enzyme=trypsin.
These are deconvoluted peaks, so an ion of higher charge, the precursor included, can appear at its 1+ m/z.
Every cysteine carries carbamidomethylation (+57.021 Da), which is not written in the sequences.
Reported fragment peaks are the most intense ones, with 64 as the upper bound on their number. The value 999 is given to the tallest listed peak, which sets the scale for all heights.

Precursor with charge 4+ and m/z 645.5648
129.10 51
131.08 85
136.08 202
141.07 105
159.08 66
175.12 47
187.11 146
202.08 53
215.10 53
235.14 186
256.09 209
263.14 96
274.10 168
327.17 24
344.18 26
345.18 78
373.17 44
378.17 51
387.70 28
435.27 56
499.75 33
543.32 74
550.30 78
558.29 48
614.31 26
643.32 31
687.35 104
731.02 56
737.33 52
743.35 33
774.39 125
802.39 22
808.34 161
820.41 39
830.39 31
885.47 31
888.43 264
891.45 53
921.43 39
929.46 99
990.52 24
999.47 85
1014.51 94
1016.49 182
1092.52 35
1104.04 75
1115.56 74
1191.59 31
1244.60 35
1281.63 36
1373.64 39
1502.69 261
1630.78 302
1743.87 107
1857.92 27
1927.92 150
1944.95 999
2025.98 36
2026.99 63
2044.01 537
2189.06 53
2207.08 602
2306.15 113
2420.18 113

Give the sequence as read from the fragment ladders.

The precursor m/z of 645.5648 at charge 4+ translates to a neutral mass of 2578.230 Da.

y ions read from the C-terminal end; the starting point is water plus a proton (19.018):
y1 175.12: +156.10 = R
y3 435.27: +260.15 = a gap that could be F + L/I
y4 550.30: +115.03 = D
y5 687.35: +137.05 = H
y6 774.39: +87.04 = S
y7 888.43: +114.04 = N
y8 1016.49: +128.06 = Q
y9 1115.56: +99.07 = V
y10 1244.60: +129.04 = E
y11 1373.64: +129.04 = E
y12 1502.69: +129.05 = E
y13 1630.78: +128.09 = K
y14 1743.87: +113.09 = L/I
y15 1857.92: +114.05 = N
y16 1944.95: +87.03 = S
y17 2044.01: +99.06 = V
y18 2207.08: +163.07 = Y
y19 2306.15: +99.07 = V
From the last y ion to the intact peptide (MH+): 273.09 = a stretch that the mass alone does not identify

b ladder from the N-terminus, baseline proton = 1.007:
b2 159.08: +158.07 = a gap that could be A + S, or G + T
b3 274.10: +115.02 = D
b4 373.17: +99.07 = V

These singly charged ions give only part of the sequence: [gap 158.07]DVYVSNLKEEEVQNSHD[gap 260.15]R. Read L as L or I.

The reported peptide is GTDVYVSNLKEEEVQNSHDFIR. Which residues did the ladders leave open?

GT weighs 158.069, for the gap of 158.07.
FI weighs 260.152, for the gap of 260.15.
Whole peptide: calculated 2578.230 Da, measured 2578.230.

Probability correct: 99%
Interpreted peaks: a2 (131.08), immonium Y (136.08), b2-H2O (141.07), b2 (159.08), y1 (175.12), int. VS (187.11), int. SN (202.08), int. DV (215.10), int. VY-CO (235.14), b3-H2O (256.09), int. VY (263.14), b3 (274.10), y5 2+ (344.18), a4 (345.18), b4 (373.17), int. DVY (378.17), y6 2+ (387.70), y3 (435.27), y8-H2O 2+ (499.75), y4 (550.30), y9 2+ (558.29), y5 (687.35), y6 (774.39), b21 3+ (802.39), y7 (888.43), y15 2+ (929.46), y8-NH3 (999.47), y8 (1016.49), y18 2+ (1104.04), y9 (1115.56), y10 (1244.60), y11 (1373.64), y12 (1502.69), y13 (1630.78), y14 (1743.87), y15 (1857.92), y16-NH3 (1927.92), y16 (1944.95), y17-NH3 (2026.99), y17 (2044.01), y18-H2O (2189.06), y18 (2207.08), y19 (2306.15)